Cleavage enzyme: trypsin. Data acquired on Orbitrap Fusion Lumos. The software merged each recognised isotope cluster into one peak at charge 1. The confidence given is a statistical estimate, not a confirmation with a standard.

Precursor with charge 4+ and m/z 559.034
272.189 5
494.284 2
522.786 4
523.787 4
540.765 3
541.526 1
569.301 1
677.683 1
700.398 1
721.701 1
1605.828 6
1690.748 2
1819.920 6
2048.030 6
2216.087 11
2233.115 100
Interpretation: ANDIDVPAALIDSEIDVLRR and a calcium ion in place of two protons (+37.947 Da), position not fixed by the fragments
How sure: 40%
Measured neutral mass: 2232.107 Da
Identified fragments:
y4^2 272.189
y8^2 494.284
y14 1605.828
b16 1690.748
y16 1819.920
y18 2048.030
prec 2233.115